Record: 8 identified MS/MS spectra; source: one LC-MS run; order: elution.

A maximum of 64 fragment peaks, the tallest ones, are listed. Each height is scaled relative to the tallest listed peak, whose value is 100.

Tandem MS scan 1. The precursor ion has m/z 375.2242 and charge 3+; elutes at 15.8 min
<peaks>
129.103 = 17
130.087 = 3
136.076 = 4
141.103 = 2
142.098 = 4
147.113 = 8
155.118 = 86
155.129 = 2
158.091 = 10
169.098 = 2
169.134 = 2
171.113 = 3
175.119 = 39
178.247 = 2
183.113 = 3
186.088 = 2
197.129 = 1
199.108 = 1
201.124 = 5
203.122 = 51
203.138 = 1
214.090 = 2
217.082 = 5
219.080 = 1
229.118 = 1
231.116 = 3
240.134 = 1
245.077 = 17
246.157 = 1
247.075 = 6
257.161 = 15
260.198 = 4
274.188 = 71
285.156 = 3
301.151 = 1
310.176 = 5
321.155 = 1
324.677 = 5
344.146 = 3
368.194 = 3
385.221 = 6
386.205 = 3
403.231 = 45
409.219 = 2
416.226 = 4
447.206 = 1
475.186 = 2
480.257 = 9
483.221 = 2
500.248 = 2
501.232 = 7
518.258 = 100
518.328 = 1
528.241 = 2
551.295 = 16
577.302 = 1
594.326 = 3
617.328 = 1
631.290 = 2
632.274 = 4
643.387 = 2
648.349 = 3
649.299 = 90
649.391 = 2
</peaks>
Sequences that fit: {"QGVPVVKPGSR": "good, 85%"}
Formula: C49H86N16O14; Calculated mass: 1122.6509 Da; Error: -0.2 ppm; Matched intensity: 11%; Bond coverage: 5 of 10
Peak identities:
<peaks>
129.103 = 17 (n/a)
130.087 = 3 (n/a)
136.076 = 4 (n/a)
141.103 = 2 (n/a)
142.098 = 4 (n/a)
147.113 = 8 (n/a)
155.118 = 86 (n/a)
155.129 = 2 (n/a)
158.091 = 10 (a2)
169.098 = 2 (n/a)
169.134 = 2 (n/a)
171.113 = 3 (n/a)
175.119 = 39 (y1)
178.247 = 2 (n/a)
183.113 = 3 (n/a)
186.088 = 2 (b2)
197.129 = 1 (n/a)
199.108 = 1 (n/a)
201.124 = 5 (n/a)
203.122 = 51 (n/a)
203.138 = 1 (n/a)
214.090 = 2 (n/a)
217.082 = 5 (n/a)
219.080 = 1 (n/a)
229.118 = 1 (n/a)
231.116 = 3 (n/a)
240.134 = 1 (n/a)
245.077 = 17 (n/a)
246.157 = 1 (n/a)
247.075 = 6 (n/a)
257.161 = 15 (a3)
260.198 = 4 (n/a)
274.188 = 71 (n/a)
285.156 = 3 (b3)
301.151 = 1 (n/a)
310.176 = 5 (n/a)
321.155 = 1 (n/a)
324.677 = 5 (n/a)
344.146 = 3 (n/a)
368.194 = 3 (n/a)
385.221 = 6 (n/a)
386.205 = 3 (n/a)
403.231 = 45 (n/a)
409.219 = 2 (n/a)
416.226 = 4 (y4)
447.206 = 1 (n/a)
475.186 = 2 (n/a)
480.257 = 9 (n/a)
483.221 = 2 (n/a)
500.248 = 2 (n/a)
501.232 = 7 (n/a)
518.258 = 100 (n/a)
518.328 = 1 (n/a)
528.241 = 2 (n/a)
551.295 = 16 (n/a)
577.302 = 1 (n/a)
594.326 = 3 (n/a)
617.328 = 1 (n/a)
631.290 = 2 (n/a)
632.274 = 4 (n/a)
643.387 = 2 (y6)
648.349 = 3 (n/a)
649.299 = 90 (n/a)
649.391 = 2 (n/a)
</peaks>

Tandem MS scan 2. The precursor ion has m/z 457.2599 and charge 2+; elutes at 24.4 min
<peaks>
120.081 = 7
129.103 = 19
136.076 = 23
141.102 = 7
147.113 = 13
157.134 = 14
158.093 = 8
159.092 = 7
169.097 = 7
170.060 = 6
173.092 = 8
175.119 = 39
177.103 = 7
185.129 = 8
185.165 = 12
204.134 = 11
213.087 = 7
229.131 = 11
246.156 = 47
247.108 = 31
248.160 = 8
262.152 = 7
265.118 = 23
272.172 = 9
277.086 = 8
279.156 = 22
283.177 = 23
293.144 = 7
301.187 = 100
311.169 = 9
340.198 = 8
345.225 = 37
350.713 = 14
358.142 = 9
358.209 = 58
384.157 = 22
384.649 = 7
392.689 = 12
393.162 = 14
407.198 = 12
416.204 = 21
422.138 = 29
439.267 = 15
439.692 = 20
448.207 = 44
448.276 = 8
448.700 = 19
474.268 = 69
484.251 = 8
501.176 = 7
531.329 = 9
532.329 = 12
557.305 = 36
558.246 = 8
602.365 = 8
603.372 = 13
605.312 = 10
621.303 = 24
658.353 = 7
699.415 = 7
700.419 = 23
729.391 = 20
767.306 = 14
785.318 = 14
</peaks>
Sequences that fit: {"ALASGIEPR": "good, 90%"}
Formula: C39H68N12O13; Calculated mass: 912.5029 Da; Error: +2.6 ppm; Matched intensity: 9%; Bond coverage: 4 of 8; Species: Moorella thermoacetica
Peak identities:
<peaks>
120.081 = 7 (n/a)
129.103 = 19 (n/a)
136.076 = 23 (n/a)
141.102 = 7 (n/a)
147.113 = 13 (n/a)
157.134 = 14 (a2)
158.093 = 8 (y1-NH3)
159.092 = 7 (n/a)
169.097 = 7 (n/a)
170.060 = 6 (n/a)
173.092 = 8 (n/a)
175.119 = 39 (y1)
177.103 = 7 (n/a)
185.129 = 8 (b2)
185.165 = 12 (n/a)
204.134 = 11 (n/a)
213.087 = 7 (n/a)
229.131 = 11 (n/a)
246.156 = 47 (n/a)
247.108 = 31 (n/a)
248.160 = 8 (n/a)
262.152 = 7 (n/a)
265.118 = 23 (n/a)
272.172 = 9 (y2)
277.086 = 8 (n/a)
279.156 = 22 (n/a)
283.177 = 23 (n/a)
293.144 = 7 (n/a)
301.187 = 100 (n/a)
311.169 = 9 (n/a)
340.198 = 8 (n/a)
345.225 = 37 (n/a)
350.713 = 14 (n/a)
358.142 = 9 (n/a)
358.209 = 58 (n/a)
384.157 = 22 (n/a)
384.649 = 7 (n/a)
392.689 = 12 (n/a)
393.162 = 14 (n/a)
407.198 = 12 (n/a)
416.204 = 21 (n/a)
422.138 = 29 (n/a)
439.267 = 15 (n/a)
439.692 = 20 (n/a)
448.207 = 44 (n/a)
448.276 = 8 (n/a)
448.700 = 19 (n/a)
474.268 = 69 (n/a)
484.251 = 8 (n/a)
501.176 = 7 (n/a)
531.329 = 9 (n/a)
532.329 = 12 (n/a)
557.305 = 36 (n/a)
558.246 = 8 (n/a)
602.365 = 8 (n/a)
603.372 = 13 (n/a)
605.312 = 10 (n/a)
621.303 = 24 (n/a)
658.353 = 7 (y6)
699.415 = 7 (n/a)
700.419 = 23 (n/a)
729.391 = 20 (y7)
767.306 = 14 (n/a)
785.318 = 14 (n/a)
</peaks>

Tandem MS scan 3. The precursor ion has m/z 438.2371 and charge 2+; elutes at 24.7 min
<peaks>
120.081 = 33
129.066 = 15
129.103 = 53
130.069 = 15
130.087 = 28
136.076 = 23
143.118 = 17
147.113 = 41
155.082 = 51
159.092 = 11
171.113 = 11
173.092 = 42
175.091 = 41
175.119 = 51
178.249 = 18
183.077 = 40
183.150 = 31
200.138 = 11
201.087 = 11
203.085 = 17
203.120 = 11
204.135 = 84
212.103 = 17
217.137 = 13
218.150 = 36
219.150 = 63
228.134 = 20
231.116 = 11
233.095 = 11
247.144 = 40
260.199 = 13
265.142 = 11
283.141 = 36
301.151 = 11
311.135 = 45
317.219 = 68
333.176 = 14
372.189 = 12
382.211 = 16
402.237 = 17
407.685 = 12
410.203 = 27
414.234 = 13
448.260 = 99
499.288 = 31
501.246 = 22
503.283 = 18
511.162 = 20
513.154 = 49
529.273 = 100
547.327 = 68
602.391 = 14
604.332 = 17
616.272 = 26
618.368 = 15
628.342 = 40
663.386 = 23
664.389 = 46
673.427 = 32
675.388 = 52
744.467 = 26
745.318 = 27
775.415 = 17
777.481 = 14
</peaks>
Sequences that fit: {"EAGAVMLGK": "firm, 99%"}
Formula: C37H66N10O12S; Calculated mass: 874.4582 Da; Error: +1.6 ppm; Matched intensity: 36%; Bond coverage: 7 of 8
Peak identities:
<peaks>
120.081 = 33 (n/a)
129.066 = 15 (n/a)
129.103 = 53 (y1-H2O)
130.069 = 15 (n/a)
130.087 = 28 (y1-NH3)
136.076 = 23 (n/a)
143.118 = 17 (n/a)
147.113 = 41 (y1)
155.082 = 51 (n/a)
159.092 = 11 (n/a)
171.113 = 11 (n/a)
173.092 = 42 (a2)
175.091 = 41 (n/a)
175.119 = 51 (n/a)
178.249 = 18 (n/a)
183.077 = 40 (b2-H2O)
183.150 = 31 (n/a)
200.138 = 11 (n/a)
201.087 = 11 (b2)
203.085 = 17 (n/a)
203.120 = 11 (n/a)
204.135 = 84 (y2)
212.103 = 17 (n/a)
217.137 = 13 (n/a)
218.150 = 36 (n/a)
219.150 = 63 (n/a)
228.134 = 20 (internal-GAV)
231.116 = 11 (n/a)
233.095 = 11 (n/a)
247.144 = 40 (n/a)
260.199 = 13 (n/a)
265.142 = 11 (n/a)
283.141 = 36 (n/a)
301.151 = 11 (n/a)
311.135 = 45 (b4-H2O)
317.219 = 68 (y3)
333.176 = 14 (n/a)
372.189 = 12 (n/a)
382.211 = 16 (n/a)
402.237 = 17 (n/a)
407.685 = 12 (n/a)
410.203 = 27 (b5-H2O)
414.234 = 13 (n/a)
448.260 = 99 (y4)
499.288 = 31 (n/a)
501.246 = 22 (n/a)
503.283 = 18 (n/a)
511.162 = 20 (n/a)
513.154 = 49 (n/a)
529.273 = 100 (n/a)
547.327 = 68 (y5)
602.391 = 14 (n/a)
604.332 = 17 (n/a)
616.272 = 26 (n/a)
618.368 = 15 (y6)
628.342 = 40 (n/a)
663.386 = 23 (n/a)
664.389 = 46 (n/a)
673.427 = 32 (n/a)
675.388 = 52 (y7)
744.467 = 26 (n/a)
745.318 = 27 (n/a)
775.415 = 17 (n/a)
777.481 = 14 (n/a)
</peaks>

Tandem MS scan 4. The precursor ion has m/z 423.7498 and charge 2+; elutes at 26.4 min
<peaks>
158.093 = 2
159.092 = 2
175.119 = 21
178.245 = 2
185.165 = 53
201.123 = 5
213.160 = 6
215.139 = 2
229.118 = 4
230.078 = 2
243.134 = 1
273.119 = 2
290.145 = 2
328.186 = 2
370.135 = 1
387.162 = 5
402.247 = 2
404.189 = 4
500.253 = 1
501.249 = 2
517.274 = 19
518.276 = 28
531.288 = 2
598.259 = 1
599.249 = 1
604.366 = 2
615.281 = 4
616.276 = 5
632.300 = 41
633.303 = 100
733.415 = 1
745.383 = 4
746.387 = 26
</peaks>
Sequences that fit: {"LEVSGTIK": "good, 90%"}
Formula: C37H67N9O13; Calculated mass: 845.4858 Da; Error: -0.9 ppm; Matched intensity: 3%; Bond coverage: 2 of 7; Species: Moorella thermoacetica
Peak identities:
<peaks>
158.093 = 2 (n/a)
159.092 = 2 (n/a)
175.119 = 21 (n/a)
178.245 = 2 (n/a)
185.165 = 53 (n/a)
201.123 = 5 (y4-NH3(2+))
213.160 = 6 (n/a)
215.139 = 2 (a2)
229.118 = 4 (n/a)
230.078 = 2 (n/a)
243.134 = 1 (b2)
273.119 = 2 (n/a)
290.145 = 2 (n/a)
328.186 = 2 (n/a)
370.135 = 1 (n/a)
387.162 = 5 (n/a)
402.247 = 2 (n/a)
404.189 = 4 (n/a)
500.253 = 1 (n/a)
501.249 = 2 (n/a)
517.274 = 19 (n/a)
518.276 = 28 (n/a)
531.288 = 2 (n/a)
598.259 = 1 (n/a)
599.249 = 1 (n/a)
604.366 = 2 (y6)
615.281 = 4 (n/a)
616.276 = 5 (n/a)
632.300 = 41 (n/a)
633.303 = 100 (n/a)
733.415 = 1 (y7)
745.383 = 4 (n/a)
746.387 = 26 (n/a)
</peaks>
Likely co-fragmented peptide: VIDLNDR (2+), giving y1 175.119, b2 213.160, y2 290.145, b3 328.186, y3 404.189, y4 517.274, y5 632.300, y6 745.383

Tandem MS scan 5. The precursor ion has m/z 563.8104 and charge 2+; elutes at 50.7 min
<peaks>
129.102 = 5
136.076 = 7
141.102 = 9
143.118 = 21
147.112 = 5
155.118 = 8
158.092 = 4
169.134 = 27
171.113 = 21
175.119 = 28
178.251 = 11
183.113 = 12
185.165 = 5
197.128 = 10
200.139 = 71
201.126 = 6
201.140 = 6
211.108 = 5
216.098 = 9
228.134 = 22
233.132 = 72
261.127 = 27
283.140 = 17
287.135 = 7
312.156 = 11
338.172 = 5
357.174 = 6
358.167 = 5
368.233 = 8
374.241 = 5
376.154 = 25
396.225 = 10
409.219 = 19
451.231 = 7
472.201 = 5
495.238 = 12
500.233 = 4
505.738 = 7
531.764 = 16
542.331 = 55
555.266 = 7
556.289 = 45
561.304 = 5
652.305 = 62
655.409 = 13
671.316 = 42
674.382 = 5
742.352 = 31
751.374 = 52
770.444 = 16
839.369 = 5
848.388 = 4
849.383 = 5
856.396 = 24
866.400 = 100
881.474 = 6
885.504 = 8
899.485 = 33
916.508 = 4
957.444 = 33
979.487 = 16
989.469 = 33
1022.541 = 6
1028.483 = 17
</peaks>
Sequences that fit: {"NLEDIPANIK": "firm, 99%"}
Formula: C49H83N13O17; Calculated mass: 1125.6030 Da; Error: +2.9 ppm; Matched intensity: 23%; Bond coverage: 6 of 9
Peak identities:
<peaks>
129.102 = 5 (y1-H2O)
136.076 = 7 (n/a)
141.102 = 9 (n/a)
143.118 = 21 (n/a)
147.112 = 5 (y1)
155.118 = 8 (n/a)
158.092 = 4 (n/a)
169.134 = 27 (n/a)
171.113 = 21 (n/a)
175.119 = 28 (n/a)
178.251 = 11 (n/a)
183.113 = 12 (n/a)
185.165 = 5 (n/a)
197.128 = 10 (n/a)
200.139 = 71 (a2)
201.126 = 6 (n/a)
201.140 = 6 (n/a)
211.108 = 5 (b2-NH3)
216.098 = 9 (n/a)
228.134 = 22 (b2)
233.132 = 72 (n/a)
261.127 = 27 (n/a)
283.140 = 17 (internal-PAN)
287.135 = 7 (n/a)
312.156 = 11 (n/a)
338.172 = 5 (n/a)
357.174 = 6 (b3)
358.167 = 5 (n/a)
368.233 = 8 (n/a)
374.241 = 5 (y3)
376.154 = 25 (n/a)
396.225 = 10 (internal-IPAN)
409.219 = 19 (n/a)
451.231 = 7 (n/a)
472.201 = 5 (b4)
495.238 = 12 (n/a)
500.233 = 4 (n/a)
505.738 = 7 (n/a)
531.764 = 16 (n/a)
542.331 = 55 (y5)
555.266 = 7 (n/a)
556.289 = 45 (n/a)
561.304 = 5 (n/a)
652.305 = 62 (n/a)
655.409 = 13 (y6)
671.316 = 42 (n/a)
674.382 = 5 (n/a)
742.352 = 31 (n/a)
751.374 = 52 (n/a)
770.444 = 16 (y7)
839.369 = 5 (n/a)
848.388 = 4 (n/a)
849.383 = 5 (n/a)
856.396 = 24 (n/a)
866.400 = 100 (n/a)
881.474 = 6 (y8-H2O)
885.504 = 8 (n/a)
899.485 = 33 (y8)
916.508 = 4 (n/a)
957.444 = 33 (n/a)
979.487 = 16 (n/a)
989.469 = 33 (n/a)
1022.541 = 6 (n/a)
1028.483 = 17 (n/a)
</peaks>
Likely co-fragmented peptide: M[Oxidation]LDVSNFER (2+), giving y1 175.119, b2 261.127, b3 376.154, y3 451.231, y5 652.305, y6 751.374, y7 866.400, y8 979.487

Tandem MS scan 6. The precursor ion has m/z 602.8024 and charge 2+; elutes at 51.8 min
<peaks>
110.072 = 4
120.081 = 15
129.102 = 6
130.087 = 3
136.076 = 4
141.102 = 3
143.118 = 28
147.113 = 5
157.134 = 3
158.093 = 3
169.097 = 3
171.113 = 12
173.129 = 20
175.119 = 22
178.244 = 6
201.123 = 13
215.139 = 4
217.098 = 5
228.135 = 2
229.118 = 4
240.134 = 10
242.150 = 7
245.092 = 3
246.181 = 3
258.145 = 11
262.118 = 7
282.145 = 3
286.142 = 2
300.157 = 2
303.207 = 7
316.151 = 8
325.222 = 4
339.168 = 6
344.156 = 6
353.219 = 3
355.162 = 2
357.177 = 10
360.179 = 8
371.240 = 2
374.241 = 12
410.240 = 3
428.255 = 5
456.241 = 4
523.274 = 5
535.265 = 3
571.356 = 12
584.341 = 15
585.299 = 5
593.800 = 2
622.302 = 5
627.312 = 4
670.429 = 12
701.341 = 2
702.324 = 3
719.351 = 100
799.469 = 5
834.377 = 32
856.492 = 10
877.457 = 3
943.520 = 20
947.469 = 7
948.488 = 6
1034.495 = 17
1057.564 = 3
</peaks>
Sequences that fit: {"GISIDPSTMGAR": "firm, 99%"}
Formula: C49H85N15O18S; Calculated mass: 1203.5918 Da; Error: -1.3 ppm; Matched intensity: 56%; Bond coverage: 7 of 11; Species: Moorella thermoacetica
Peak identities:
<peaks>
110.072 = 4 (n/a)
120.081 = 15 (n/a)
129.102 = 6 (n/a)
130.087 = 3 (n/a)
136.076 = 4 (n/a)
141.102 = 3 (n/a)
143.118 = 28 (a2)
147.113 = 5 (n/a)
157.134 = 3 (n/a)
158.093 = 3 (y1-NH3)
169.097 = 3 (n/a)
171.113 = 12 (b2)
173.129 = 20 (internal-IS-CO)
175.119 = 22 (y1)
178.244 = 6 (n/a)
201.123 = 13 (internal-IS)
215.139 = 4 (n/a)
217.098 = 5 (n/a)
228.135 = 2 (n/a)
229.118 = 4 (internal-ID)
240.134 = 10 (b3-H2O)
242.150 = 7 (n/a)
245.092 = 3 (n/a)
246.181 = 3 (n/a)
258.145 = 11 (b3)
262.118 = 7 (n/a)
282.145 = 3 (n/a)
286.142 = 2 (internal-PST)
300.157 = 2 (n/a)
303.207 = 7 (n/a)
316.151 = 8 (internal-SID)
325.222 = 4 (n/a)
339.168 = 6 (n/a)
344.156 = 6 (n/a)
353.219 = 3 (b4-H2O)
355.162 = 2 (n/a)
357.177 = 10 (n/a)
360.179 = 8 (y7(2+))
371.240 = 2 (n/a)
374.241 = 12 (n/a)
410.240 = 3 (n/a)
428.255 = 5 (n/a)
456.241 = 4 (n/a)
523.274 = 5 (n/a)
535.265 = 3 (y5)
571.356 = 12 (n/a)
584.341 = 15 (n/a)
585.299 = 5 (n/a)
593.800 = 2 (prec-H2O(2+))
622.302 = 5 (y6)
627.312 = 4 (n/a)
670.429 = 12 (n/a)
701.341 = 2 (y7-H2O)
702.324 = 3 (y7-NH3)
719.351 = 100 (y7)
799.469 = 5 (n/a)
834.377 = 32 (y8)
856.492 = 10 (n/a)
877.457 = 3 (n/a)
943.520 = 20 (n/a)
947.469 = 7 (y9)
948.488 = 6 (n/a)
1034.495 = 17 (y10)
1057.564 = 3 (n/a)
</peaks>
Likely co-fragmented peptide: FNSGEVSLRPV (2+), giving y2 215.139, b2 262.118, y3 371.240, y5 571.356, y6 670.429, y7 799.469, y8 856.492, y9 943.520, y10 1057.564

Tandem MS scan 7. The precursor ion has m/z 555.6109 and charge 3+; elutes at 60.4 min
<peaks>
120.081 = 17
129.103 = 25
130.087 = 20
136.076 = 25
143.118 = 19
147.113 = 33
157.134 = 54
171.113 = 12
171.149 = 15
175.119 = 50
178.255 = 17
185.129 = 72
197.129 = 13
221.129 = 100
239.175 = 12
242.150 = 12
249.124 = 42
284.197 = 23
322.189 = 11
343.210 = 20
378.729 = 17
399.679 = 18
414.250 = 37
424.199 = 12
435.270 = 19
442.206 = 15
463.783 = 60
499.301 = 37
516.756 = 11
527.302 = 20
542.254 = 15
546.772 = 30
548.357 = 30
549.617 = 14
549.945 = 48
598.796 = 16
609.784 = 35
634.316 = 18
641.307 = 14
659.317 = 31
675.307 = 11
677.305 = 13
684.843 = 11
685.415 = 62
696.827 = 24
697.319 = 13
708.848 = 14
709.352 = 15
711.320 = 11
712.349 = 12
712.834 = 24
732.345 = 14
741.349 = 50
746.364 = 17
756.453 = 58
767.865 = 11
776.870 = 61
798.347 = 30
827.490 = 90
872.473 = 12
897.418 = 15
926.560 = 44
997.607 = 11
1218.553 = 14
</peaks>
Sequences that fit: {"TFVVGEC[Carbamidomethyl]GHAFEALK": "good, 90%"}
Formula: C75H113N19O22S; Calculated mass: 1663.8028 Da; Error: +4.8 ppm; Matched intensity: 21%; Bond coverage: 6 of 14
Peak identities:
<peaks>
120.081 = 17 (Imm-F)
129.103 = 25 (y1-H2O)
130.087 = 20 (y1-NH3)
136.076 = 25 (n/a)
143.118 = 19 (n/a)
147.113 = 33 (y1)
157.134 = 54 (n/a)
171.113 = 12 (n/a)
171.149 = 15 (n/a)
175.119 = 50 (n/a)
178.255 = 17 (n/a)
185.129 = 72 (n/a)
197.129 = 13 (n/a)
221.129 = 100 (a2)
239.175 = 12 (n/a)
242.150 = 12 (n/a)
249.124 = 42 (b2)
284.197 = 23 (n/a)
322.189 = 11 (n/a)
343.210 = 20 (n/a)
378.729 = 17 (n/a)
399.679 = 18 (n/a)
414.250 = 37 (n/a)
424.199 = 12 (n/a)
435.270 = 19 (n/a)
442.206 = 15 (n/a)
463.783 = 60 (n/a)
499.301 = 37 (n/a)
516.756 = 11 (y9(2+))
527.302 = 20 (n/a)
542.254 = 15 (n/a)
546.772 = 30 (n/a)
548.357 = 30 (n/a)
549.617 = 14 (n/a)
549.945 = 48 (n/a)
598.796 = 16 (n/a)
609.784 = 35 (y11(2+))
634.316 = 18 (n/a)
641.307 = 14 (n/a)
659.317 = 31 (y12(2+))
675.307 = 11 (n/a)
677.305 = 13 (n/a)
684.843 = 11 (n/a)
685.415 = 62 (n/a)
696.827 = 24 (n/a)
697.319 = 13 (n/a)
708.848 = 14 (y13(2+))
709.352 = 15 (y13(2+) iso1)
711.320 = 11 (n/a)
712.349 = 12 (n/a)
712.834 = 24 (n/a)
732.345 = 14 (n/a)
741.349 = 50 (n/a)
746.364 = 17 (n/a)
756.453 = 58 (n/a)
767.865 = 11 (n/a)
776.870 = 61 (n/a)
798.347 = 30 (n/a)
827.490 = 90 (n/a)
872.473 = 12 (y8)
897.418 = 15 (n/a)
926.560 = 44 (n/a)
997.607 = 11 (n/a)
1218.553 = 14 (y11)
</peaks>
Likely co-fragmented peptide: LAVAAHLLFR (2+), giving y1 175.119, b2 185.129, b3 284.197, y2 322.189, y3 435.270, y4 548.357, y5 685.415, y6 756.453, y7 827.490, y8 926.560

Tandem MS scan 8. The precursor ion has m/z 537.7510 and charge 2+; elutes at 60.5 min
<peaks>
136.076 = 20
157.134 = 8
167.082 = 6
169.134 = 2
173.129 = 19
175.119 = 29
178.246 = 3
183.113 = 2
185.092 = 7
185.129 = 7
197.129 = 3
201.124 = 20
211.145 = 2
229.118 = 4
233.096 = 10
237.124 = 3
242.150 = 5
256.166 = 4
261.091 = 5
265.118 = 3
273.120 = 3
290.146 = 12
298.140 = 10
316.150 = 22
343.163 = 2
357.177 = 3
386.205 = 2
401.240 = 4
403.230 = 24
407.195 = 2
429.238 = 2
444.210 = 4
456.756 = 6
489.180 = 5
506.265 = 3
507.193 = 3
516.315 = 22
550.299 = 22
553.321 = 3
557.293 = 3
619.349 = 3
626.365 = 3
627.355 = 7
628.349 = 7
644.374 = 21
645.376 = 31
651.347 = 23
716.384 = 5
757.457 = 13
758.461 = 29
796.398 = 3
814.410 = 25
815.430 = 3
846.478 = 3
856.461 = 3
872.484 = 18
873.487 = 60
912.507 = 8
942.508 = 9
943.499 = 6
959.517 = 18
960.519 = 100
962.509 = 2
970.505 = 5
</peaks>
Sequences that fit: {"EMYTFIDR": "firm, 99%"}
Formula: C48H71N11O15S; Calculated mass: 1073.4852 Da; Error: +2.1 ppm; Matched intensity: 25%; Bond coverage: 6 of 7
Peak identities:
<peaks>
136.076 = 20 (Imm-Y)
157.134 = 8 (n/a)
167.082 = 6 (n/a)
169.134 = 2 (n/a)
173.129 = 19 (n/a)
175.119 = 29 (y1)
178.246 = 3 (n/a)
183.113 = 2 (n/a)
185.092 = 7 (n/a)
185.129 = 7 (n/a)
197.129 = 3 (n/a)
201.124 = 20 (n/a)
211.145 = 2 (n/a)
229.118 = 4 (n/a)
233.096 = 10 (a2)
237.124 = 3 (n/a)
242.150 = 5 (n/a)
256.166 = 4 (n/a)
261.091 = 5 (b2)
265.118 = 3 (n/a)
273.120 = 3 (y2-NH3)
290.146 = 12 (y2)
298.140 = 10 (n/a)
316.150 = 22 (n/a)
343.163 = 2 (n/a)
357.177 = 3 (n/a)
386.205 = 2 (y3-NH3)
401.240 = 4 (n/a)
403.230 = 24 (y3)
407.195 = 2 (n/a)
429.238 = 2 (n/a)
444.210 = 4 (n/a)
456.756 = 6 (n/a)
489.180 = 5 (n/a)
506.265 = 3 (n/a)
507.193 = 3 (b4-H2O)
516.315 = 22 (n/a)
550.299 = 22 (y4)
553.321 = 3 (n/a)
557.293 = 3 (n/a)
619.349 = 3 (n/a)
626.365 = 3 (n/a)
627.355 = 7 (n/a)
628.349 = 7 (n/a)
644.374 = 21 (n/a)
645.376 = 31 (n/a)
651.347 = 23 (y5)
716.384 = 5 (n/a)
757.457 = 13 (n/a)
758.461 = 29 (n/a)
796.398 = 3 (y6-H2O)
814.410 = 25 (y6)
815.430 = 3 (n/a)
846.478 = 3 (n/a)
856.461 = 3 (n/a)
872.484 = 18 (n/a)
873.487 = 60 (n/a)
912.507 = 8 (n/a)
942.508 = 9 (n/a)
943.499 = 6 (n/a)
959.517 = 18 (n/a)
960.519 = 100 (n/a)
962.509 = 2 (n/a)
970.505 = 5 (n/a)
</peaks>
Likely co-fragmented peptide: ISDLQILDR (2+), giving b2 201.124, b3 316.150, b4 429.238, y4 516.315, b5 557.293, y5 644.374, y6 757.457, y7 872.484, y8 959.517

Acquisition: This one is from Moorella thermoacetica ATCC 39073. Sample details: strain: ATCC 39073. Digestion: trypsin. MS2 spectra: HCD, acquired on Orbitrap Fusion Lumos.